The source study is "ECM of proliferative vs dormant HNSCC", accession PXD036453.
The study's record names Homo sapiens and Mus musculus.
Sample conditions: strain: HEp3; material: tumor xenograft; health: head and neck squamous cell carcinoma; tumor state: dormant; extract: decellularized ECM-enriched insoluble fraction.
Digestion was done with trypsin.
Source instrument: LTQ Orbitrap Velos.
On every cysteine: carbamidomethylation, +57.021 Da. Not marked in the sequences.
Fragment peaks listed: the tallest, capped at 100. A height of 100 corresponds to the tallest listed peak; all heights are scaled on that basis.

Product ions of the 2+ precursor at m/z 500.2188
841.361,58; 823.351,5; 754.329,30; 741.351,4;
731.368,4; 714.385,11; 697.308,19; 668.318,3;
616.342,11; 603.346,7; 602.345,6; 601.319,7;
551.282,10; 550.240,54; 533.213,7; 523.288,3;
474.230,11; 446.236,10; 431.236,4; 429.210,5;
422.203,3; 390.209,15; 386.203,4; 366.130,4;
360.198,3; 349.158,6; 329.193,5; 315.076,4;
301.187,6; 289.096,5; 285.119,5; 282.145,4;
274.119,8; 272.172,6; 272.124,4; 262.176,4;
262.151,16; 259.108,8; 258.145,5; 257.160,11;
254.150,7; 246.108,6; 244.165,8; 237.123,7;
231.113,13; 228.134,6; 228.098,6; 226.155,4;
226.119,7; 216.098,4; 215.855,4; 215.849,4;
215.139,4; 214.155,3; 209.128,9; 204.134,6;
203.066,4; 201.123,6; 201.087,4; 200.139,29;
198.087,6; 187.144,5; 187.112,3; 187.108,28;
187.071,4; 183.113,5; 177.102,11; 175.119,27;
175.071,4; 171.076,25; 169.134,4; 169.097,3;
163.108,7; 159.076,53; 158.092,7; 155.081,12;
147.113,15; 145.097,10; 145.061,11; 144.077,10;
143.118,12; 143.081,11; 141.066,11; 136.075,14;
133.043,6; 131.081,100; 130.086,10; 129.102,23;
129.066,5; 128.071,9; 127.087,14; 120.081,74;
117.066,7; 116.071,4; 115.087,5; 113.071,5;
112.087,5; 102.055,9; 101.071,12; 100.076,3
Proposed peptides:
- SASGFCQSR - 99%
Molecular formula: C39H62N14O15S | Calculated monoisotopic mass: 998.4240 Da | Mass error: -0.9 ppm | Source protein: Keratin, type II cytoskeletal 1b (Krt77, Q6IFZ6) | Residues: 73-81 | Protein's organism: Mus musculus | Precursor neutral mass: 998.423 Da | Residues whose order the peaks leave open: S1-A2
Peak labels: [(101.071, "immonium Q"), (112.087, "immonium R-NH3"), (117.066, "int(SG-CO)"), (120.081, "immonium F"), (131.081, "a2"), (133.043, "immonium C(cam)"), (141.066, "b2-H2O"), (145.061, "int(SG)"), (158.092, "y1-NH3"), (159.076, "b2"), (175.119, "y1"), (198.087, "int(QS-H2O)"), (216.098, "int(QS)"), (228.098, "b3-H2O"), (246.108, "b3"), (262.151, "y2"), (285.119, "b4-H2O"), (289.096, "int(CQ)"), (349.158, "y5^2"), (390.209, "y3"), (533.213, "y4-NH3"), (550.240, "y4"), (697.308, "y5"), (754.329, "y6"), (823.351, "y7-H2O"), (841.361, "y7")]